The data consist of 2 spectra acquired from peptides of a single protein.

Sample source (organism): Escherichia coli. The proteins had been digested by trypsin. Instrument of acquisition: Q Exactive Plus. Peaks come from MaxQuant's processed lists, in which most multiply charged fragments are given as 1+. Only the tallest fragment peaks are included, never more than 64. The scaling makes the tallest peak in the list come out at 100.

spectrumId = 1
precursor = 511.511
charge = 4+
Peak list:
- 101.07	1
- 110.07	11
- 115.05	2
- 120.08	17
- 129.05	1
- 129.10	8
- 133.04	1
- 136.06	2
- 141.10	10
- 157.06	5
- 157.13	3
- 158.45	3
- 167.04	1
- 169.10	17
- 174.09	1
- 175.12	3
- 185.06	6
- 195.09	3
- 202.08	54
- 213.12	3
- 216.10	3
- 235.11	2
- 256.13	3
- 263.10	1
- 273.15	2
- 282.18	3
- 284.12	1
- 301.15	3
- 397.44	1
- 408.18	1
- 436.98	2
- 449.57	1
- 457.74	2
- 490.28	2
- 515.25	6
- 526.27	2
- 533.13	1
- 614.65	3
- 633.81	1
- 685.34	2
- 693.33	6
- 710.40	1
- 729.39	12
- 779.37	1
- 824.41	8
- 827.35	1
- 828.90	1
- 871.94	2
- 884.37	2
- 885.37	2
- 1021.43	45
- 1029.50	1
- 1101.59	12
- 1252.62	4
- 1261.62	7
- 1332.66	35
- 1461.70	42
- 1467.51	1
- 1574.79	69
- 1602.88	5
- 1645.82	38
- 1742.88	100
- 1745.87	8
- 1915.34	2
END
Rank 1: SNVPALEAC[Carbamidomethyl]PQKRGVC[Carbamidomethyl]TR, probability 0.99
Explained peaks: imm Q (101.07) | imm C(cam) (133.04) | int PA-28 (141.10) | int PA (169.10) | a2 (174.09) | y1 (175.12) | b2-17 (185.06) | b2 (202.08) | a3 (273.15) | int PAL (282.18) | b3-17 (284.12) | b3 (301.15) | y16^3 (614.65) | y15^2 (871.94) | y9 (1101.59) | y10 (1261.62) | y11 (1332.66) | y12 (1461.70) | y13 (1574.79) | y14 (1645.82) | y15 (1742.88)

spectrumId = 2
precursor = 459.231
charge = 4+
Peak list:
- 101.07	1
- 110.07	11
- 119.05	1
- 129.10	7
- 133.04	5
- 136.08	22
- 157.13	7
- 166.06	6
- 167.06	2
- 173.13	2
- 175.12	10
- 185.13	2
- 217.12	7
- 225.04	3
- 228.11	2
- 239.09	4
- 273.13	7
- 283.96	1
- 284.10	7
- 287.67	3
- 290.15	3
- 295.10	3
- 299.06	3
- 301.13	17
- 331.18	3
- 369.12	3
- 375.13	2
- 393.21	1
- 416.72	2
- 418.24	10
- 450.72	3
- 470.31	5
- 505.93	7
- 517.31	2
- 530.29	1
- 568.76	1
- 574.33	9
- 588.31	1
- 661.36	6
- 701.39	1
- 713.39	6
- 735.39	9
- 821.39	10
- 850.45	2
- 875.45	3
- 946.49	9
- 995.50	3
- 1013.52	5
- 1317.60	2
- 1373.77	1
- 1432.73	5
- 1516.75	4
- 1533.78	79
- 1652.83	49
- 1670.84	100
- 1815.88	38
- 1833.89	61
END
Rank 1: YHTVRGALDC[Carbamidomethyl]SGVKDR, probability 0.99
Explained peaks: imm H (110.07) | imm C(cam) (133.04) | imm Y (136.08) | int AL-28 (157.13) | y1 (175.12) | int AL (185.13) | a2 (273.13) | y5^2 (287.67) | y2 (290.15) | b2 (301.13) | y6^2 (331.18) | b7^2 (393.21) | y3 (418.24) | y4 (517.31) | y5 (574.33) | y6 (661.36) | y7 (821.39) | b9-18 (995.50) | b9 (1013.52) | b12 (1317.60) | y13 (1432.73) | y14-17 (1516.75) | y14 (1533.78) | y15-18 (1652.83) | y15 (1670.84) | prec (1833.89)

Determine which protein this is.
Small ribosomal subunit protein uS12 (rpsL, P0A7S5).

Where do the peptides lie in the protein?
SNVPALEACPQKRGVCTR (19-36), YHTVRGALDCSGVKDR (95-110).

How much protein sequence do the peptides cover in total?
covered=34; length=124 residues; coverage=27%